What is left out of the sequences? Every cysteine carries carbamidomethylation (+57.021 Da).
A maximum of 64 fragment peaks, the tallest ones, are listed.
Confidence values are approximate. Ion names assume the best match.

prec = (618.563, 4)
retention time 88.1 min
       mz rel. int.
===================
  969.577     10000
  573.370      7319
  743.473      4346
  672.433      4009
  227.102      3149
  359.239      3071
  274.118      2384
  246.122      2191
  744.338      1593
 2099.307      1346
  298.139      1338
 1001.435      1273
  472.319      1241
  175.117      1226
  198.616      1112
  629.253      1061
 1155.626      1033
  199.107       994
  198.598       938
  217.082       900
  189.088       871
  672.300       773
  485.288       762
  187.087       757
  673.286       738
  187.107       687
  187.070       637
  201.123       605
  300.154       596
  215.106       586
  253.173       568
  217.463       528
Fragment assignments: 175.117 [y1 +R], 359.239 [y3 +AI], 472.319 [y4 +L], 573.370 [y5 +T], 672.433 [y6 +V], 743.473 [y7 +A], 969.577 [y9 +PE], 485.288 [y9^2], 1155.626 [y11 +GE], 274.118 [b2 +SW], 744.338 [b6], 1001.435 [b9 +AAD], 246.122 [a2], 187.070 [internal AD], 187.107 [internal VS], 199.107 [internal EP-CO], 201.123 [internal VT], 217.082 [internal SE], 227.102 [internal EP], 298.139 [internal PEA], 300.154 [internal EAV]
Best candidate: SWVWNAAADVSEGEPEAVTLAIR (prob. 0.99)
Monoisotopic mass: 2470.2129 Da | Cleavages seen: 11 of 22 | Source protein: RanBD1 domain-containing protein (SMACR_01879, A0A8S8ZYP0) | Residues: 181-203 | Taxon: Sordaria macrospora | Observed mass: 2470.223 Da | Residues the ladder does not order: S1-W2, V3-A6, A7-D9, V10-E12, G13-E14, P15-E16, A21-I22

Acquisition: Sampled organism(s): Sordaria macrospora. The sample: strain: R19027 (wild type); genotype: wild type; genome: PRJNA391581; material: mycelium; time: 7 days; medium: BMM liquid medium; method: trypsin digestion, pH 8. The sample was digested using trypsin.